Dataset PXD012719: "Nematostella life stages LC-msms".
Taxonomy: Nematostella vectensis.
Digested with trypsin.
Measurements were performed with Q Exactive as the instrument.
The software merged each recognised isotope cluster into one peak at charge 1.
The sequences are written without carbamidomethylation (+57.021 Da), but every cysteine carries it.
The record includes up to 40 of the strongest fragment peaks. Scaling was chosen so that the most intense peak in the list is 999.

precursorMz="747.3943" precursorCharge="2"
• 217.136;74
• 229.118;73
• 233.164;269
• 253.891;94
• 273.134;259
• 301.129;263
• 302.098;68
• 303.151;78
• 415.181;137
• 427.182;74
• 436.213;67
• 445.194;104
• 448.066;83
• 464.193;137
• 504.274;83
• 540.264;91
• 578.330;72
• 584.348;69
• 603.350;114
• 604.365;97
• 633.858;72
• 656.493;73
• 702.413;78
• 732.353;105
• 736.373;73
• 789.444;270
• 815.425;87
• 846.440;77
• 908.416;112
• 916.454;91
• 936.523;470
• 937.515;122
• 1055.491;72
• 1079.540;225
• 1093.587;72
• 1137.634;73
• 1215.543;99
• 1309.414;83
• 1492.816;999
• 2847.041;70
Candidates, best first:
  DIDTLFSVVSIER: almost certain
Modified residues: none
Chemical formula: C66H108N16O23
Calculated monoisotopic mass: 1492.7773 Da
Precursor error: -2.2 ppm
Matched intensity: 24%
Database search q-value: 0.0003
Taxon: Nematostella vectensis
Fragment ions: 229.118 is b2 | 427.182 is b4-H2O | 445.194 is b4 | 504.274 is y4 | 540.264 is b5-H2O | 603.350 is y5 | 702.413 is y6 | 789.444 is y7 | 936.523 is y8